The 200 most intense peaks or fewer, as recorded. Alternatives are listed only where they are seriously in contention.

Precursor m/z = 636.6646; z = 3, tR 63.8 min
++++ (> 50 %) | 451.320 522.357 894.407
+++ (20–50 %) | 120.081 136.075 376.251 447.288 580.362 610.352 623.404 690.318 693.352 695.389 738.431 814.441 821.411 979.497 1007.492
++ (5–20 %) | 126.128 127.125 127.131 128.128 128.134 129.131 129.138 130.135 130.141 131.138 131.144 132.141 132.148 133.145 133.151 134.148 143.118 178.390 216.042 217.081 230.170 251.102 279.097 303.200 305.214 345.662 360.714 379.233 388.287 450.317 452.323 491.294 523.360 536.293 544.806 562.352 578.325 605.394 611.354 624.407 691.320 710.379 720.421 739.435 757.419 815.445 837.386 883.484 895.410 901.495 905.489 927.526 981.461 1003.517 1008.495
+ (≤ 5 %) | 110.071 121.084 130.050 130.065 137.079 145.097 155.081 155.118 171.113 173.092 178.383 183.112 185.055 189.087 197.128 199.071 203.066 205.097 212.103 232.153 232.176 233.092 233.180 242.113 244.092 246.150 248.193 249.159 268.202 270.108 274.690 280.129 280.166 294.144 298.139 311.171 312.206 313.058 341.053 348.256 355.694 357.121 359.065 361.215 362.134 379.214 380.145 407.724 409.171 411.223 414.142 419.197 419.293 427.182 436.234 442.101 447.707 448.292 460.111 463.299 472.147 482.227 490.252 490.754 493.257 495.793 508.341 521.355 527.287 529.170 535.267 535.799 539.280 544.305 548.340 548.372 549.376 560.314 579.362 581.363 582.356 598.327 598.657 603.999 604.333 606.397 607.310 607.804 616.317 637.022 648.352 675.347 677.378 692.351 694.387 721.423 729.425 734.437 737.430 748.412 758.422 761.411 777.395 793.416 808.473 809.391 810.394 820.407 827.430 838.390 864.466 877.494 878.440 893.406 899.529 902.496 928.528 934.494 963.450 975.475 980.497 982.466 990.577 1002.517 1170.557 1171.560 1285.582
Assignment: [+304.2071]-AAY[+79.9663]FGIYDTAK[+304.2071]
P(correct): 95%
Modified residues: a TMTpro tag on the N-terminus, phosphorylation on Y3 and a TMTpro tag on K11
Chemical formula: C74[13C]14H133N14[15N]4O26P
Calculated mass: 1906.9727 Da
Matched intensity: 64%
Cleavages seen: 10 of 10
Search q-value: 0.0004
Protein: ADP/ATP translocase 2 (Slc25a5, P51881)
Protein's organism: Mus musculus
Measured neutral mass: 1906.972 Da
Fragment annotation:
120.081 → imm F
121.084 → imm F 13C
126.128 → reporter
127.125 → reporter
127.131 → reporter
128.128 → reporter
128.134 → reporter
129.131 → reporter
129.138 → reporter
130.135 → reporter
130.141 → reporter
131.138 → reporter
131.144 → reporter
132.141 → reporter
132.148 → reporter
133.145 → reporter
133.151 → reporter
134.148 → reporter
136.075 → imm Y
137.079 → imm Y 13C
143.118 → internal GI-CO
145.097 → internal TA-CO
155.081 → internal TA-H2O
171.113 → internal GI
173.092 → internal TA
189.087 → internal DT-CO
199.071 → internal DT-H2O
205.097 → internal FG
216.042 → imm Y(ph)
217.081 → internal DT
251.102 → internal YD-CO
279.097 → internal YD
303.200 → y3-H2O^2
305.214 → tag ion
312.206 → y3^2
348.256 → a1
360.714 → y4-H2O^2
361.215 → y4-H2O^2 13C
362.134 → internal YDT-H2O
376.251 → b1
380.145 → internal YDT
419.293 → a2
447.288 → b2
448.292 → b2 13C
451.320 → y1
452.323 → y1 13C
522.357 → y2
523.360 → y2 13C
603.999 → precursor-H3PO4^3
604.333 → precursor-H3PO4^3 13C
605.394 → y3-H2O
606.397 → y3-H2O 13C
623.404 → y3
624.407 → y3 13C
690.318 → b3
691.320 → b3 13C
720.421 → y4-H2O
721.423 → y4-H2O 13C
738.431 → y4
739.435 → y4 13C
809.391 → a4
810.394 → a4 13C
837.386 → b4
838.390 → b4 13C
883.484 → y5-H2O
894.407 → b5
895.410 → b5 13C
901.495 → y5
902.496 → y5 13C
979.497 → a6
980.497 → a6 13C
1007.492 → b6
1008.495 → b6 13C
1170.557 → b7
1171.560 → b7 13C
1285.582 → b8

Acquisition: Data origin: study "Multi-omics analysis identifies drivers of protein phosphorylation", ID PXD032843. The biological material was derived from Mus musculus. Sample details: strain: Collaborative Cross strains (mixed in multiplex); material: kidney; treatment: fasted 6 hours; extract: Fe-NTA phosphopeptide enrichment; multiplexed samples: male and female mice of 58 Collaborative Cross strains plus pooled reference. Proteins were digested with trypsin. The peptide ions were fragmented by HCD.